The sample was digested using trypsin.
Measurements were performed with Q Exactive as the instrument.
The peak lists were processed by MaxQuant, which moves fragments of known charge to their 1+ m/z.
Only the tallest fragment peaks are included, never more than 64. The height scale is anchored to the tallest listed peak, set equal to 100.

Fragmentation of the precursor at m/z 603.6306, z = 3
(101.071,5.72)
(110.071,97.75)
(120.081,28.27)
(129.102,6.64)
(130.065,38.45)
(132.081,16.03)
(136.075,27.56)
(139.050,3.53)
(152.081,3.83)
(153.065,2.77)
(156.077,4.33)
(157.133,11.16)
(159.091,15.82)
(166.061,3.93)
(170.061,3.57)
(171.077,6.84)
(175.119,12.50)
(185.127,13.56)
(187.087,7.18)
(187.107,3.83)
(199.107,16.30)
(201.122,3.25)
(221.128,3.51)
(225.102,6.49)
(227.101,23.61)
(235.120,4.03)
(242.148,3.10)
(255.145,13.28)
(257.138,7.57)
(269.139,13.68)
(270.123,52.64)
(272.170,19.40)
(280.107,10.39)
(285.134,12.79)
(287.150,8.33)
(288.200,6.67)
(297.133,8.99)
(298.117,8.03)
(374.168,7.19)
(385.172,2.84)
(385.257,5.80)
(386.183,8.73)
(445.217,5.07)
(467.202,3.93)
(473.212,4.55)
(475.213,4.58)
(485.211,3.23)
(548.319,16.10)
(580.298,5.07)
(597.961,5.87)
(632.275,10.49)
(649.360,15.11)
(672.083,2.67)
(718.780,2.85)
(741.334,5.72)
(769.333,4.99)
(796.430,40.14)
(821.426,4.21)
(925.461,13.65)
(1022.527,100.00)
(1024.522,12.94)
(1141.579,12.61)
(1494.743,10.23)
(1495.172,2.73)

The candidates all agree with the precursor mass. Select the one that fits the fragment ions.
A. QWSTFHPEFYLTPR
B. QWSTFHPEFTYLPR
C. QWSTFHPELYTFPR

B. Count the b and y ions that match: 8 for A, 10 for B and 7 for C.

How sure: very strong
Assignments:
* 175.119 = y1
* 272.170 = y2
* 385.257 = y3
* 548.319 = y4
* 649.360 = y5
* 796.430 = y6
* 925.461 = y7
* 1022.527 = y8
* 580.298 = y9++
* 1494.743 = y12
* 255.145 = y2-NH3
* 1141.579 = y9-H2O
* 297.133 = b2-H2O
* 298.117 = b2-NH3
* 485.211 = b4-H2O
* 632.275 = b5-H2O
* 769.333 = b6-H2O
* 385.172 = b6-H2O++
* 101.071 = a1
* 287.150 = a2
* 597.961 = precursor-NH3+++
* 199.107 = int PE-CO
* 227.101 = int PE
* 235.120 = int HP
* 257.138 = int FH-CO
* 285.134 = int FH
* 374.168 = int PEF
* 386.183 = int TFH
* 473.212 = int STFH
* 110.071 = imm H
* 120.081 = imm F
* 136.075 = imm Y
* 159.091 = imm W